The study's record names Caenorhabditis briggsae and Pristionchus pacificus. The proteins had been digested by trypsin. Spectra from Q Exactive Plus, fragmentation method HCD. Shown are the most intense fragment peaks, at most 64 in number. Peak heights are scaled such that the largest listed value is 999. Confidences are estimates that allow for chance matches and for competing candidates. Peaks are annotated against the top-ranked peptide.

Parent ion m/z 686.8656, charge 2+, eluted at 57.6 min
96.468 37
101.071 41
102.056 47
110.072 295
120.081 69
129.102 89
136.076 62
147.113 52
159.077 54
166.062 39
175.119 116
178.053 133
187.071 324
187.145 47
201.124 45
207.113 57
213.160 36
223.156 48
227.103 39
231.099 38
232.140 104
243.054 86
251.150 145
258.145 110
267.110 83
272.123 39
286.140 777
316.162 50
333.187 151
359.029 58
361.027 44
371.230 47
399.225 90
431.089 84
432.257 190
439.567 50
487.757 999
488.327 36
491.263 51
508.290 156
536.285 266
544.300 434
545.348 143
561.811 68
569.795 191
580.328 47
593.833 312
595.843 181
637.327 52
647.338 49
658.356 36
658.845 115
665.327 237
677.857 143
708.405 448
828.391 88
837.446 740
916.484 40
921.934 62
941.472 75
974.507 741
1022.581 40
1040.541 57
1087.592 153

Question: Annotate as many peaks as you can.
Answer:
487.76 → y8²⁺
286.14 → b3
974.51 → y8
837.45 → y7
708.41 → y6
544.30 → y9²⁺
187.07 → b2
593.83 → y10²⁺
110.07 → immonium H
536.29 → b5
665.33 → b6
432.26 → y4
508.29 → a5
1087.59 → y9
333.19 → y3
251.15 → internal-LH
677.86 → precursor-H2O²⁺
175.12 → y1
258.15 → a3
232.14 → y2
399.23 → b4
828.39 → b7
267.11 → internal-HE
941.47 → b8
136.08 → immonium Y
1040.54 → b9
159.08 → a2
637.33 → a6
316.16 → y3-NH3
223.16 → internal-LH-CO
371.23 → a4
102.06 → immonium E
201.12 → internal-VT
658.36 → y11²⁺
213.16 → internal-VL

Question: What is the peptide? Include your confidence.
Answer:
* GEVLHEYIVTGR | 99%